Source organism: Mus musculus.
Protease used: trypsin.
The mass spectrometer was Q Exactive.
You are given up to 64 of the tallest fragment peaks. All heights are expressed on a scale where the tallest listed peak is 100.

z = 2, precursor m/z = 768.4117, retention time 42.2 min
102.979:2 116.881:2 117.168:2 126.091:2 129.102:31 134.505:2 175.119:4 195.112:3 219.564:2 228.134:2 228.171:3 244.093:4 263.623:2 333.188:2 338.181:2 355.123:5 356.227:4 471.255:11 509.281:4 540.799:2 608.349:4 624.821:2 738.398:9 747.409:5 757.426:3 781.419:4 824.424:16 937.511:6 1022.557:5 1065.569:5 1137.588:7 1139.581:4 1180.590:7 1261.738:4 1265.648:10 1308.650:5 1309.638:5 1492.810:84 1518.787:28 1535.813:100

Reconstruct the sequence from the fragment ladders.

The neutral mass calculated from the precursor m/z 768.4117 and charge 2+ is 1534.809 Da.

The y series goes from the C-terminus, and its starting value is water plus a proton (19.018):
y1 175.119: +156.101 = R
y2 338.181: +163.062 = Y
y3 509.281: +171.100 = K(+43.01)
y4 608.349: +99.068 = V
y6 824.424: +216.075 = possibly D + T, or E + S (order not shown)
y7 937.511: +113.087 = L/I
y8 1065.569: +128.058 = Q
y9 1180.590: +115.021 = D
y10 1308.650: +128.060 = Q
Whole peptide (MH+) minus the last y ion: 227.17 = possibly K + V (order not shown)

Take a proton (1.007) as the start and read the b series from the N-terminus:
b2 228.171: +227.164 = possibly K + V (order not shown)
b3 356.227: +128.056 = Q
b4 471.255: +115.028 = D

These singly charged ions give only part of the sequence: <227.164>QDQL<216.075>VK[+43.0058]YR. L stands for leucine or isoleucine, which have the same mass.

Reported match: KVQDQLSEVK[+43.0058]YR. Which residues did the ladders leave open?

KV weighs 227.163, for the gap of 227.164.
SE weighs 216.075, for the gap of 216.075.
Whole peptide: calculated 1534.810 Da, measured 1534.809.

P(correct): 0.90
Peak assignments: y1 175.119, b2 228.171, y2 338.181, b3 356.227, b4 471.255, y3 509.281, y4 608.349, b7-H2O 781.419, y6 824.424, y7 937.511, y8 1065.569, y9 1180.590, y10 1308.650, p 1535.813